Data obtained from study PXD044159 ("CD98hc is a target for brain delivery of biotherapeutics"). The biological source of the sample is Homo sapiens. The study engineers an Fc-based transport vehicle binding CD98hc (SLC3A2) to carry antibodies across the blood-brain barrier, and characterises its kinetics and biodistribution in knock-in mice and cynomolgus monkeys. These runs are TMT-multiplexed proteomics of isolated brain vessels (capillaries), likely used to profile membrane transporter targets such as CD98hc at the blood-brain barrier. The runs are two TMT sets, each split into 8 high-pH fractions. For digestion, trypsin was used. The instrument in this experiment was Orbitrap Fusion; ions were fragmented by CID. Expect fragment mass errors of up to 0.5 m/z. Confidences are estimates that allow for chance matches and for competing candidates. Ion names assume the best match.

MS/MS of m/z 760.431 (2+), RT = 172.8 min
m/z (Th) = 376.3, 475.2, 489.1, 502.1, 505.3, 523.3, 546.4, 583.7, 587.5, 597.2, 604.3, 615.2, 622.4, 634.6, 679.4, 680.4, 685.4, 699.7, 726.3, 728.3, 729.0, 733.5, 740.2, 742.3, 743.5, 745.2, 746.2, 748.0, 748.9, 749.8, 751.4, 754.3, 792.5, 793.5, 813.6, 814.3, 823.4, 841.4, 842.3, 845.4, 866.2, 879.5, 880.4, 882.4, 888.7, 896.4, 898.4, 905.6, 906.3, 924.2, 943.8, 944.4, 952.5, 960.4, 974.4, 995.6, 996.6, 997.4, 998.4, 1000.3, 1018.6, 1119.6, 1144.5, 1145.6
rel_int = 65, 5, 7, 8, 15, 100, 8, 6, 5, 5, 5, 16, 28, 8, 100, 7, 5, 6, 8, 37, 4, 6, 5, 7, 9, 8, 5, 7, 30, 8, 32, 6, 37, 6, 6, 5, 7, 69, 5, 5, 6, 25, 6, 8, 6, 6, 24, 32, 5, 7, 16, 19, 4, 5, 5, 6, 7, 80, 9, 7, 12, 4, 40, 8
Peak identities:
376.3: y(1)
523.3: y(2)
622.4: y(3)
679.4: y(4)
792.5: y(5)
905.6: y(6)
1018.6: y(7)
502.1: b(5)
615.2: b(6)
728.3: b(7)
841.4: b(8)
898.4: b(9)
997.4: b(10)
1144.5: b(11)
505.3: y(2)-H2O
604.3: y(3)-H2O
597.2: b(6)-H2O
823.4: b(8)-H2O
751.4: p-H2O++
680.4: y(4) isotope
793.5: y(5) isotope
842.3: b(8) isotope
998.4: b(10) isotope
1145.6: b(11) isotope
Possible peptides:
1. DGDDVIIIGVFK[TMT6plex] - 99%
PTMs: a TMT 6/10/11-plex tag on K12
Elemental formula: C67[13C]4H115N14[15N]O21
Calculated mass: 1518.8496 Da
Intensity explained: 71%
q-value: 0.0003
Protein's organism: Homo sapiens
Measured neutral mass: 1518.847 Da